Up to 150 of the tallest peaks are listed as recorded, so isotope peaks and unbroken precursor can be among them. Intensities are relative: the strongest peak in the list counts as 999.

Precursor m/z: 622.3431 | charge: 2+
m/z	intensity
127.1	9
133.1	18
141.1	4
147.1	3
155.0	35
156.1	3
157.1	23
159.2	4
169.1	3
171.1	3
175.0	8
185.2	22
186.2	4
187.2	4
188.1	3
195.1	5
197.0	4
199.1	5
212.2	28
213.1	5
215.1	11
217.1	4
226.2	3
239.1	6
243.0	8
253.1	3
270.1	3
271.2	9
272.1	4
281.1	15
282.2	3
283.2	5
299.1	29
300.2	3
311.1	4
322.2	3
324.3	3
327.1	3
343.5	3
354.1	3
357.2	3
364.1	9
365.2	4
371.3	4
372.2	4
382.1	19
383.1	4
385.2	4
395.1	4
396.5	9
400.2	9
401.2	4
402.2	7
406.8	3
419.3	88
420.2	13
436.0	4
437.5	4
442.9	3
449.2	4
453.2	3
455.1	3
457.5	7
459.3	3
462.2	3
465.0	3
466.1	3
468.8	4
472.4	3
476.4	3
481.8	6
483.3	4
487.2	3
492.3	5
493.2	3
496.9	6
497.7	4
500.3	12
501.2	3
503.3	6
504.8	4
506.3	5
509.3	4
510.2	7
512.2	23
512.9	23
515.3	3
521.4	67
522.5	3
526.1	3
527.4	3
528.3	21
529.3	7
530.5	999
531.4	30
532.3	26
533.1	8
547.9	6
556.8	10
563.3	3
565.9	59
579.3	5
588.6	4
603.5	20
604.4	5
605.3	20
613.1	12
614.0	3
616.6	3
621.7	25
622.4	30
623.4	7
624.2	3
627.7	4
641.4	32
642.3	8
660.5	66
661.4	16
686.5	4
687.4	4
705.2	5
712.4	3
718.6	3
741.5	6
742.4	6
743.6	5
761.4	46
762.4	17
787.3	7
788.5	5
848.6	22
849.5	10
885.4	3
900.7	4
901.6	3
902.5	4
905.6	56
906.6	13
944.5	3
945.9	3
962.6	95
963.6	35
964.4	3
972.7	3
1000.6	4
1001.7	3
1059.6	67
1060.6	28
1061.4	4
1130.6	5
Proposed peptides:
- LAPGGSTGAIPFR (0.99)
Elemental formula: C56H90N16O16
Calculated mass: 1242.6721 Da
Share of listed intensity explained: 66%
Bond coverage: 9 of 12
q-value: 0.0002
Source protein: cellulase (Ccel_1648, B8I2K6)
Organism: Ruminiclostridium cellulolyticum
Observed mass: 1242.672 Da
Fragment annotation: b2 (185.2), y3 (419.3), y3 isotope (420.2), y11-H2O²⁺ (521.4), y11²⁺ (530.5), y12²⁺ (565.9), b8 (641.4), b8 isotope (642.3), y6 (660.5), y6 isotope (661.4), y7 (761.4), y7 isotope (762.4), y8 (848.6), y8 isotope (849.5), y9 (905.6), y9 isotope (906.6), y10 (962.6), y10 isotope (963.6), y11 (1059.6), y11 isotope (1060.6)

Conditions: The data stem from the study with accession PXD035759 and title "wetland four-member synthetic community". Conditions of this sample: organism: Ruminiclostridium cellulolyticum + Desulfovibrio vulgaris + Methanospirillum hungatei + Methanosaeta concilii; strain: H10 + Hildenborough + JF-1 + GP6; material: cells (quad-culture cell pellet); medium: modified VM medium with 10 g/L cellulose. For digestion, trypsin was used. For these measurements the instrument was LTQ Orbitrap Elite and fragmentation was done by HCD. The fragment scans are low resolution (about ±0.5 m/z).